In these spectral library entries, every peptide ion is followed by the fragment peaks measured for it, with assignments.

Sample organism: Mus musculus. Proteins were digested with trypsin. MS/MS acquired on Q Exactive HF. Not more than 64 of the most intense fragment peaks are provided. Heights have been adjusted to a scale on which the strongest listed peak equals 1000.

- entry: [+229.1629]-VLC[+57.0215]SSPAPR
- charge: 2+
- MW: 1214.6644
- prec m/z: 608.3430
MZ 100.113 INT 90
MZ 102.056 INT 24
MZ 110.072 INT 93
MZ 112.088 INT 41 (Imm-R-NH3)
MZ 115.087 INT 124
MZ 116.071 INT 33
MZ 133.043 INT 31 (Imm-C(cam))
MZ 136.077 INT 21
MZ 140.082 INT 39
MZ 141.102 INT 23
MZ 158.093 INT 39 (y1-NH3)
MZ 173.150 INT 80
MZ 175.120 INT 219 (y1)
MZ 175.157 INT 37
MZ 176.160 INT 44
MZ 186.153 INT 33
MZ 187.043 INT 37
MZ 188.160 INT 75
MZ 210.026 INT 35
MZ 212.104 INT 38
MZ 212.140 INT 78
MZ 221.096 INT 40
MZ 229.168 INT 22
MZ 230.171 INT 1000 (tag ion)
MZ 237.123 INT 90
MZ 244.093 INT 22
MZ 247.197 INT 22
MZ 248.181 INT 226
MZ 255.146 INT 418 (y2-NH3)
MZ 272.172 INT 93 (y2)
MZ 301.245 INT 165 (a1)
MZ 313.244 INT 25
MZ 329.240 INT 199 (b1)
MZ 376.276 INT 245
MZ 379.708 INT 26
MZ 400.972 INT 23
MZ 423.236 INT 101 (y4-NH3)
MZ 440.263 INT 114 (y4)
MZ 442.324 INT 98 (b2)
MZ 445.263 INT 81
MZ 477.324 INT 34
MZ 478.320 INT 23
MZ 527.293 INT 29 (y5)
MZ 576.326 INT 30
MZ 576.838 INT 187
MZ 581.019 INT 24
MZ 593.334 INT 41
MZ 599.332 INT 23 (precursor-H2O++)
MZ 602.355 INT 34 (b3)
MZ 614.328 INT 67 (y6)
MZ 689.386 INT 41 (b4)
MZ 748.425 INT 34 (a5)
MZ 758.407 INT 111 (b5-H2O)
MZ 774.352 INT 38 (y7)
MZ 776.421 INT 154 (b5)
MZ 887.440 INT 222 (y8)
MZ 916.508 INT 68 (a7)
MZ 944.509 INT 99 (b7)
MZ 986.507 INT 75
MZ 1043.526 INT 27
MZ 1057.543 INT 116
MZ 1058.547 INT 204
MZ 1059.552 INT 258
MZ 1061.556 INT 219
Match probability: 0.99

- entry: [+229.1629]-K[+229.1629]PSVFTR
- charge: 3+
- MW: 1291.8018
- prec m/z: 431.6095
MZ 110.072 INT 26
MZ 112.088 INT 110 (Imm-R-NH3)
MZ 115.087 INT 27
MZ 116.071 INT 116
MZ 120.081 INT 371 (Imm-F)
MZ 136.076 INT 23
MZ 144.077 INT 27
MZ 158.093 INT 196 (y1-NH3)
MZ 167.082 INT 27
MZ 173.150 INT 48
MZ 175.119 INT 613 (y1)
MZ 176.160 INT 46
MZ 185.093 INT 67
MZ 186.153 INT 44
MZ 188.160 INT 68
MZ 221.129 INT 22
MZ 229.168 INT 28
MZ 230.171 INT 1000 (tag ion)
MZ 247.197 INT 124
MZ 248.181 INT 91
MZ 249.124 INT 47
MZ 255.173 INT 49
MZ 259.141 INT 107 (y2-NH3)
MZ 266.150 INT 82 (int(PSV-H2O))
MZ 269.135 INT 24
MZ 276.168 INT 48 (y2)
MZ 279.721 INT 48
MZ 280.221 INT 754
MZ 284.161 INT 55 (int(PSV))
MZ 294.218 INT 237 (b1++)
MZ 372.264 INT 90
MZ 376.278 INT 62
MZ 386.261 INT 269 (b3++)
MZ 400.276 INT 27
MZ 403.234 INT 25
MZ 406.210 INT 83 (y3-NH3)
MZ 416.934 INT 49
MZ 421.798 INT 395
MZ 423.236 INT 28 (y3)
MZ 425.606 INT 42 (precursor-H2O+++)
MZ 429.304 INT 26
MZ 433.311 INT 60
MZ 435.795 INT 470 (b4++)
MZ 467.840 INT 22
MZ 495.332 INT 188
MZ 509.330 INT 151 (b5++)
MZ 514.270 INT 22
MZ 522.304 INT 45 (y4)
MZ 532.328 INT 103
MZ 545.858 INT 26
MZ 546.837 INT 22
MZ 560.838 INT 24
MZ 567.845 INT 155
MZ 568.346 INT 544
MZ 587.429 INT 77 (b1)
MZ 609.337 INT 72 (y5)
MZ 685.466 INT 27
MZ 689.368 INT 24 (y6-NH3)
MZ 706.389 INT 542 (y6)
MZ 976.556 INT 50
MZ 978.561 INT 169
MZ 980.560 INT 55
MZ 982.579 INT 74
MZ 984.569 INT 66
Match probability: 0.99

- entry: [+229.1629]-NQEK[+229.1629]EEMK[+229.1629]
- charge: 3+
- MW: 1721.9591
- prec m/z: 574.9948
MZ 102.056 INT 32 (Imm-E)
MZ 105.067 INT 266
MZ 115.087 INT 74
MZ 133.061 INT 112
MZ 136.076 INT 148
MZ 157.133 INT 32
MZ 158.130 INT 33
MZ 159.134 INT 98
MZ 175.119 INT 140
MZ 175.157 INT 94
MZ 176.160 INT 143
MZ 181.061 INT 111
MZ 188.160 INT 197
MZ 199.072 INT 37
MZ 210.027 INT 68
MZ 216.098 INT 223
MZ 220.927 INT 38
MZ 229.168 INT 37
MZ 230.171 INT 1000 (tag ion)
MZ 248.182 INT 109
MZ 265.961 INT 68
MZ 344.214 INT 162 (b1)
MZ 365.990 INT 33
MZ 376.276 INT 260 (y1)
MZ 472.274 INT 101 (b2)
MZ 479.791 INT 31 (b4++)
MZ 487.785 INT 109
MZ 507.319 INT 120 (y2)
MZ 530.314 INT 35
MZ 544.322 INT 107
MZ 561.834 INT 111 (y5++)
MZ 568.990 INT 113 (precursor-H2O+++)
MZ 573.321 INT 31 (a3)
MZ 594.836 INT 34
MZ 599.841 INT 31
MZ 601.316 INT 89 (b3)
MZ 608.354 INT 33
MZ 608.827 INT 142
MZ 618.346 INT 60 (y3-H2O)
MZ 626.359 INT 36 (y6++)
MZ 636.361 INT 119 (y3)
MZ 664.375 INT 33
MZ 672.876 INT 104
MZ 674.353 INT 38 (b7++)
MZ 683.361 INT 170
MZ 690.385 INT 32 (y7++)
MZ 738.894 INT 35
MZ 747.407 INT 194
MZ 754.408 INT 108
MZ 759.374 INT 36
MZ 765.403 INT 105 (y4)
MZ 774.420 INT 124
MZ 774.911 INT 148
MZ 782.925 INT 416
MZ 783.426 INT 963
MZ 992.559 INT 30
MZ 993.540 INT 36
MZ 1337.681 INT 36
MZ 1350.685 INT 71
MZ 1390.681 INT 54
MZ 1392.685 INT 31
MZ 1406.719 INT 137
MZ 1408.717 INT 252
MZ 1410.719 INT 154
Match probability: 0.99

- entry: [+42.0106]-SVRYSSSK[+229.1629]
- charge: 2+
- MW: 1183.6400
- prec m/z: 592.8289
MZ 110.072 INT 32
MZ 112.088 INT 166 (Imm-R-NH3)
MZ 113.071 INT 43
MZ 115.087 INT 367
MZ 136.076 INT 282 (Imm-Y)
MZ 159.113 INT 33
MZ 175.120 INT 143
MZ 175.157 INT 34
MZ 176.160 INT 41
MZ 183.114 INT 33
MZ 188.160 INT 89
MZ 201.124 INT 40 (a2)
MZ 210.026 INT 33
MZ 211.108 INT 489 (b2-H2O)
MZ 214.156 INT 34
MZ 221.096 INT 33
MZ 223.109 INT 38
MZ 229.119 INT 52 (b2)
MZ 230.171 INT 918 (tag ion)
MZ 239.151 INT 891
MZ 248.181 INT 243
MZ 273.149 INT 41
MZ 275.151 INT 50
MZ 301.659 INT 36
MZ 357.226 INT 119 (a3)
MZ 368.193 INT 156 (b3-NH3)
MZ 376.277 INT 275 (y1)
MZ 385.220 INT 331 (b3)
MZ 402.213 INT 32
MZ 442.180 INT 160
MZ 462.270 INT 43
MZ 463.309 INT 247 (y2)
MZ 470.259 INT 186 (y6-NH3++)
MZ 483.765 INT 36
MZ 503.263 INT 77
MZ 520.290 INT 43
MZ 528.307 INT 44 (y7++)
MZ 531.259 INT 104 (b4-NH3)
MZ 550.341 INT 400 (y3)
MZ 568.822 INT 65
MZ 574.819 INT 32
MZ 577.823 INT 169
MZ 583.823 INT 282 (precursor-H2O++)
MZ 619.362 INT 50 (y4-H2O)
MZ 637.373 INT 771 (y4)
MZ 716.355 INT 32
MZ 732.401 INT 41
MZ 781.383 INT 41 (a7)
MZ 789.420 INT 39
MZ 800.436 INT 714 (y5)
MZ 809.382 INT 103 (b7)
MZ 827.392 INT 524
MZ 835.815 INT 31
MZ 846.442 INT 33
MZ 939.511 INT 189 (y6-NH3)
MZ 955.486 INT 190
MZ 997.511 INT 37
MZ 1009.507 INT 150
MZ 1010.501 INT 198
MZ 1012.511 INT 189
MZ 1026.525 INT 175
MZ 1027.525 INT 1000
MZ 1029.430 INT 39
MZ 1029.532 INT 784
Match probability: 0.99